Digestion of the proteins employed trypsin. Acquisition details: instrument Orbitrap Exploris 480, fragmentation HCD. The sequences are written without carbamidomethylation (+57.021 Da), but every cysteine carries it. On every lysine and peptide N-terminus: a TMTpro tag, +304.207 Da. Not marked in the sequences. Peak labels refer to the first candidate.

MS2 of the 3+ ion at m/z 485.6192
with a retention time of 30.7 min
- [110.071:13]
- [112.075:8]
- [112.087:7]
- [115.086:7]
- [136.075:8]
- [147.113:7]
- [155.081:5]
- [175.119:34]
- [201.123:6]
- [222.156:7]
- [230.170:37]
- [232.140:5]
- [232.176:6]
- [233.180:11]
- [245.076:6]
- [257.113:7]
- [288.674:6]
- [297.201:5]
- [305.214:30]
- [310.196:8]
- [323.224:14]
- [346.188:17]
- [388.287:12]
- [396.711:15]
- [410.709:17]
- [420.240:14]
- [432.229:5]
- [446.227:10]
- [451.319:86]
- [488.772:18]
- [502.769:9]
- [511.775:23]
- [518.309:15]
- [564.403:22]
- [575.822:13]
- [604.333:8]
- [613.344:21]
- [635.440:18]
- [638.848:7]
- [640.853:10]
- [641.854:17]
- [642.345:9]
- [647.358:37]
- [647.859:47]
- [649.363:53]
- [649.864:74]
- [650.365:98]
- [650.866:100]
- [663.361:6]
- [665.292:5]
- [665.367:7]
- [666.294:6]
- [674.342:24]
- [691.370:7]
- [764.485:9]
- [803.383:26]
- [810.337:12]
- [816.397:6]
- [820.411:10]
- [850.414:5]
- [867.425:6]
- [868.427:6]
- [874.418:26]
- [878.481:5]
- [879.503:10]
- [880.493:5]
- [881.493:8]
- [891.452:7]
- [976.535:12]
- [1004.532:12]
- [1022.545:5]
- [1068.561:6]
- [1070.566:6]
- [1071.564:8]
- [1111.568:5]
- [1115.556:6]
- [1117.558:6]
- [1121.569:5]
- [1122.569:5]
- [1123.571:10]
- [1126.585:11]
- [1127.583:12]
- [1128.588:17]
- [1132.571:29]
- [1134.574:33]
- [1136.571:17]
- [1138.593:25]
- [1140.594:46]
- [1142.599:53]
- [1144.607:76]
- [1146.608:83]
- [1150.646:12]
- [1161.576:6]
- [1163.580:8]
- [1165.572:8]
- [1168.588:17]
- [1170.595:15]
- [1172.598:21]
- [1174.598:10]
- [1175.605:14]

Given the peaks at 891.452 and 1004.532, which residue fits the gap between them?
The difference is 113.080, which corresponds to leucine or isoleucine (L/I), residue mass 113.084.

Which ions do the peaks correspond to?
451.319 y1 +K
564.403 y2 +I
635.440 y3 +A
764.485 y4 +E
879.503 y5 +D
518.309 y6^2 +R
420.240 b1 +N[Deamidated]
288.674 b2^2 +R
691.370 b3 +D
346.188 b3^2
820.411 b4 +E
410.709 b4^2
891.452 b5 +A
446.227 b5^2
1004.532 b6 +I
502.769 b6^2
674.342 b3-NH3
803.383 b4-NH3
874.418 b5-NH3
976.535 a6
112.087 imm(R-NH3)
305.214 tag ion

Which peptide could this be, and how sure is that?
1. N[Deamidated]RDEAIK (0.99)

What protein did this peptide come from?
Myosin-9 (MYH9, P35579), residues 1632 to 1638.

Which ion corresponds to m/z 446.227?
m/z 446.227 is b5^2: the first 5 residues (NRDEA), charge 2+.

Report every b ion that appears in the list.
b1, b2, b3, b4, b5 and b6.